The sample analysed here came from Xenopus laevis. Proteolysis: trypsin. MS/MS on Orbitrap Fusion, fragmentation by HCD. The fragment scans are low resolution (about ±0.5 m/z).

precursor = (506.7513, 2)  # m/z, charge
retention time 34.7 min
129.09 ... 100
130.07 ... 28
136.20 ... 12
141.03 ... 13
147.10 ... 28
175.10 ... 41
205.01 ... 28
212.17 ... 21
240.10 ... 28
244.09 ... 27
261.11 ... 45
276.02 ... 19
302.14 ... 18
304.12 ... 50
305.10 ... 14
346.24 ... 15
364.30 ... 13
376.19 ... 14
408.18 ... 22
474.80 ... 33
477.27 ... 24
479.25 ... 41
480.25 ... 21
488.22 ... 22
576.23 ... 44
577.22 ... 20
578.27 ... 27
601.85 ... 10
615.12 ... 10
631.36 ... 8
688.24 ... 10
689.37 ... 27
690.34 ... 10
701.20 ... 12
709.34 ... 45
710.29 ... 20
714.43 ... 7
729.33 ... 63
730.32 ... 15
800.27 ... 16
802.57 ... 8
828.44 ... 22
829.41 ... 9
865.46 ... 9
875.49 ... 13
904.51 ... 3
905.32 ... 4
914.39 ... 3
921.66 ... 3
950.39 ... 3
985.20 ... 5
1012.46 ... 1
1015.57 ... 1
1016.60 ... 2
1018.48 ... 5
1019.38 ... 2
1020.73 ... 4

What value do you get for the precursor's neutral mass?
The m/z less the proton mass (1.00728), all multiplied by 2, is 1011.488 Da.

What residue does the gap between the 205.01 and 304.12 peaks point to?
Peak-to-peak difference 99.11; matches valine (V), residue mass 99.07.

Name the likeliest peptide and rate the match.
M[Oxidation]GVMVAFNK - very high, 99%

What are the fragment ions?
147.10 is y1; 261.11 is y2; 408.18 is y3; 479.25 is y4; 240.10 is y4 2+; 578.27 is y5; 709.34 is y6; 865.46 is y8; 205.01 is b2; 304.12 is b3; 129.09 is y1-H2O; 244.09 is y2-NH3; 276.02 is a3; 710.29 is y6 isotope

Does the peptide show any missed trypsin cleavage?
Count: 0.

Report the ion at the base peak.
m/z 129.09 = y1-H2O; the last residue (K), charge 1+ after loss of water.

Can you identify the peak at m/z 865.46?
m/z 865.46 is identified as y8, representing the last 8 residues (GVMVAFNK), charge 1+.